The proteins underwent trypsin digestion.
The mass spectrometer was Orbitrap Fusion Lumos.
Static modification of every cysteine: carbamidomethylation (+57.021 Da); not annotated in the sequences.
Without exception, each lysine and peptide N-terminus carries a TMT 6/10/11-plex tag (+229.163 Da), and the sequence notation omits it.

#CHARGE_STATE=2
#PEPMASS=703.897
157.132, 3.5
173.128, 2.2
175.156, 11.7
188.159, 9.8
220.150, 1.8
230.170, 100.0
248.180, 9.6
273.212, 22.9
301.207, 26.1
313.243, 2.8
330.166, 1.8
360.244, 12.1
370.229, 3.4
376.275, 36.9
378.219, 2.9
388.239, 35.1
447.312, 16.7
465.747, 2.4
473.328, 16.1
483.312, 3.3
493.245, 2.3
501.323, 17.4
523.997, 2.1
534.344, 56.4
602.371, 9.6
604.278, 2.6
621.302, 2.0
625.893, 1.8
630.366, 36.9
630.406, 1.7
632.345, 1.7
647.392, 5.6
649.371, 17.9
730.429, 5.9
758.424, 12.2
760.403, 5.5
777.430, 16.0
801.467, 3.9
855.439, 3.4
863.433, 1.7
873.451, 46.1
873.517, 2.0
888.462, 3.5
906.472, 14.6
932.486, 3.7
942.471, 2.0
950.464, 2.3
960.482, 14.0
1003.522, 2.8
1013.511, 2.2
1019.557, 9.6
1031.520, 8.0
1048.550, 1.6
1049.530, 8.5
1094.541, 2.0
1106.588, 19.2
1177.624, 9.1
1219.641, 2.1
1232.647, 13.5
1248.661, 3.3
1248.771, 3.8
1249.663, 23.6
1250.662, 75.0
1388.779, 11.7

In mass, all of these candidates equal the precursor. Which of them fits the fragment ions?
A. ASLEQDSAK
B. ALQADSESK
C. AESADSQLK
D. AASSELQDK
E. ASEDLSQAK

Option A. b and y ions matched to peaks: 16 for A, 4 for B, 4 for C, 4 for D and 8 for E.

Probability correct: 99%
Peak assignments: 230.170 intact tag | 273.212 a1 | 301.207 b1 | 330.166 SLE internal | 360.244 a2 | 370.229 b2-H2O | 376.275 y1 | 388.239 b2 | 447.312 y2 | 473.328 a3 | 483.312 b3-H2O | 501.323 b3 | 534.344 y3 | 602.371 a4 | 630.366 b4 | 632.345 y4-NH3 | 649.371 y4 | 730.429 a5 | 758.424 b5 | 760.403 y5-NH3 | 777.430 y5 | 855.439 b6-H2O | 873.451 b6 | 888.462 y6-H2O | 906.472 y6 | 932.486 a7 | 942.471 b7-H2O | 960.482 b7 | 1003.522 a8 | 1013.511 b8-H2O | 1019.557 y7 | 1031.520 b8 | 1106.588 y8